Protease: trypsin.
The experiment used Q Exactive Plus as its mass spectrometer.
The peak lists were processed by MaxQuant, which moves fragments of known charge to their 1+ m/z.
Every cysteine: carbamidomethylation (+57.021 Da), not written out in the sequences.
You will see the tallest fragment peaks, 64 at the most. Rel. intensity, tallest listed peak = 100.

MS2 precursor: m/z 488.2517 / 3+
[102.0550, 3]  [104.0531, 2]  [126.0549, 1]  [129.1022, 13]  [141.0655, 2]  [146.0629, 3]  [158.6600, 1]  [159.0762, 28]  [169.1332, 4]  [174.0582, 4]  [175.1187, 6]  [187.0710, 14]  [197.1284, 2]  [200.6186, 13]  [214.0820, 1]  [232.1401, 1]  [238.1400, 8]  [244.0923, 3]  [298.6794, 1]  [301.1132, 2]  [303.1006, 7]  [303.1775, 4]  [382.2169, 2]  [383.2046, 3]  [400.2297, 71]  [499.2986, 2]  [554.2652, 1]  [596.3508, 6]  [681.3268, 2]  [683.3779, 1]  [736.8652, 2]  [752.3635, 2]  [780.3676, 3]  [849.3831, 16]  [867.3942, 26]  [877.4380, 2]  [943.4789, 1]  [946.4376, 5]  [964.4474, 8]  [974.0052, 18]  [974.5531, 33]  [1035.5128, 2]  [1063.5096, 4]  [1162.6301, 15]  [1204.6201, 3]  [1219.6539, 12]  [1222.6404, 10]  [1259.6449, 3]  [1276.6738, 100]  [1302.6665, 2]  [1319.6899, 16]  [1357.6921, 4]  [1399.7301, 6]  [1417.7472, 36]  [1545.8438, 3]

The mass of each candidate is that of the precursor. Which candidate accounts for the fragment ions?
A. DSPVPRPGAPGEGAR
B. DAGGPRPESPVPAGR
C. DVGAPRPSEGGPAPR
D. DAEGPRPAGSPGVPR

Final answer: B, DAGGPRPESPVPAGR.

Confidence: near certain
Annotation: 175.1187 is y1 | 232.1401 is y2 | 303.1775 is y3 | 400.2297 is y4 | 200.6186 is y4(2+) | 499.2986 is y5 | 596.3508 is y6 | 298.6794 is y6(2+) | 683.3779 is y7 | 1162.6301 is y11 | 1219.6539 is y12 | 1276.6738 is y13 | 187.0710 is b2 | 244.0923 is b3 | 301.1132 is b4 | 554.2652 is b6 | 780.3676 is b8 | 867.3942 is b9 | 964.4474 is b10 | 1063.5096 is b11 | 382.2169 is y4-H2O | 383.2046 is y4-NH3 | 1259.6449 is y13-NH3 | 849.3831 is b9-H2O | 946.4376 is b10-H2O | 159.0762 is a2 | 752.3635 is a8 | 169.1332 is internal-PV-CO | 197.1284 is internal-PV | 102.0550 is immonium E